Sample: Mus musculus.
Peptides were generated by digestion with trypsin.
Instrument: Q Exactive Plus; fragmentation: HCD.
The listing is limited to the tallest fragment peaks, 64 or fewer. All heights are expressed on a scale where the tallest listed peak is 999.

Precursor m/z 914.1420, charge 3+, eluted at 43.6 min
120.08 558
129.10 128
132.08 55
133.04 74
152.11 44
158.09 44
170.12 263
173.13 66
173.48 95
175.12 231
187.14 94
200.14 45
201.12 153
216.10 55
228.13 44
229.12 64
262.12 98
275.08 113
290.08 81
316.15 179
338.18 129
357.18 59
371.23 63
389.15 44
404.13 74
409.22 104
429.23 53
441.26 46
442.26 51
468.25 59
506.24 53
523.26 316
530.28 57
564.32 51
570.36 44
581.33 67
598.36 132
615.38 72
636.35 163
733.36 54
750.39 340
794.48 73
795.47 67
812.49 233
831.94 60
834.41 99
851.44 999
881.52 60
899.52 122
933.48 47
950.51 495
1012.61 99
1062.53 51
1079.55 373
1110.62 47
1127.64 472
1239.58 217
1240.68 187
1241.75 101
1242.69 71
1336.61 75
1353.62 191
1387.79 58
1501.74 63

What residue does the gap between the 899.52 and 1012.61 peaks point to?
The match is leucine or isoleucine (L/I): gap 113.09, residue mass 113.08.

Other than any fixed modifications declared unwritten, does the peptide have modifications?
Yes. Mods: hydroxyisobutyrylation on K6 and carbamidomethylation on C13.

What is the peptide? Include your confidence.
KLENLK[hydroxyisobutyryl]SLDLFNC[Carbamidomethyl]EVTNLNAYR - probable

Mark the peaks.
120.08: imm(F), 133.04: imm(C(cam)), 158.09: y1-NH3, 173.13: internal-SL-CO, 175.12: y1, 200.14: internal-NL-CO, 201.12: internal-SL, 216.10: internal-TN, 228.13: internal-NL, 229.12: internal-LD, 262.12: internal-FN, 275.08: internal-NC[Carbamidomethyl], 290.08: internal-C[Carbamidomethyl]E, 316.15: internal-SLD, 338.18: y2, 357.18: internal-LEN, 371.23: b3, 389.15: internal-C[Carbamidomethyl]EV, 404.13: internal-NC[Carbamidomethyl]E, 409.22: y3, 429.23: internal-SLDL, 441.26: b7-H2O++, 442.26: internal-NLK[hydroxyisobutyryl], 468.25: b4-NH3, 506.24: y4-NH3, 523.26: y4, 530.28: internal-K[hydroxyisobutyryl]SLD, 564.32: b9++, 570.36: a5, 581.33: b5-NH3, 598.36: b5, 636.35: y5, 750.39: y6, 794.48: b6-H2O, 795.47: b6-NH3, 812.49: b6, 834.41: y7-NH3, 851.44: y7, 881.52: b7-H2O, 899.52: b7, 933.48: y8-NH3, 950.51: y8, 1012.61: b8, 1062.53: y9-NH3, 1079.55: y9, 1127.64: b9, 1239.58: y10, 1336.61: y11-NH3, 1353.62: y11, 1387.79: b11

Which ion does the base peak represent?
m/z 851.44 = y7; the last 7 residues (TNLNAYR), charge 1+.

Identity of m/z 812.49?
The annotation at m/z 812.49 is b6, which stands for the first 6 residues (KLENLK), charge 1+.

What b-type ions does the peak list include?
b3, b5, b6, b7, b8, b9 and b11.

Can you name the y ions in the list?
y1, y2, y3, y4, y5, y6, y7, y8, y9, y10 and y11.